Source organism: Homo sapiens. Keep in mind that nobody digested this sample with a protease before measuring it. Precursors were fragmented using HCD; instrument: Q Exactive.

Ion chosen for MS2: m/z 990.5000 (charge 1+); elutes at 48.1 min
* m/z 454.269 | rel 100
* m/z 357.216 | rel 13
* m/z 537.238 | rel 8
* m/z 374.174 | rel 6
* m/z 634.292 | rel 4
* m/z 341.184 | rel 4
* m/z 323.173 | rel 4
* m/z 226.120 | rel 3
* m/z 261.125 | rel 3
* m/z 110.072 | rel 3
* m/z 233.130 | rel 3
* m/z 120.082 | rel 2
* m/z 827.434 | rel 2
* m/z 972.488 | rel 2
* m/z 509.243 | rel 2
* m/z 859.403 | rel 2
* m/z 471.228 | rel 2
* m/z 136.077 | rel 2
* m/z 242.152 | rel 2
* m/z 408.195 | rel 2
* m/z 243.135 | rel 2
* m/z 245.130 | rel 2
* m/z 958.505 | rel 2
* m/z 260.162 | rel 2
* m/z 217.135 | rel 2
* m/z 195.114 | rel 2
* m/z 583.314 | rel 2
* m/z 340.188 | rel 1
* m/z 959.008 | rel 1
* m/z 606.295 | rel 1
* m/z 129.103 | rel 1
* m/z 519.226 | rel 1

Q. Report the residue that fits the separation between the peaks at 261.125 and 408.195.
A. The spacing comes out at 147.070. That corresponds to phenylalanine (F), residue mass 147.068.

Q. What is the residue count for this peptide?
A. 8 residues in total.

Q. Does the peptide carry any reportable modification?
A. Nope.

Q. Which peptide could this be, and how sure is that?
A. YPFEPPQI
Conf.: firm, 99%

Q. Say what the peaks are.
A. 120.082 imm F | 136.077 imm Y | 195.114 PP internal | 217.135 PF-CO internal | 226.120 PQ internal | 233.130 a2 | 242.152 y2-H2O | 245.130 PF internal | 260.162 y2 | 261.125 b2 | 323.173 PPQ internal | 357.216 y3 | 374.174 PFE internal | 408.195 b3 | 454.269 y4 | 471.228 PFEP internal | 509.243 a4 | 519.226 b4-H2O | 537.238 b4 | 583.314 y5 | 606.295 a5 | 634.292 b5 | 827.434 y7 | 859.403 b7 | 972.488 precursor-H2O

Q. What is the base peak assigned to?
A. m/z: 454.269 | Ion: y4 | Description: the last 4 residues (PPQI), charge 1+

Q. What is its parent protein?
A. Ubiquitin-conjugating enzyme E2 T (UBE2T, Q9NPD8), residues 61 to 68.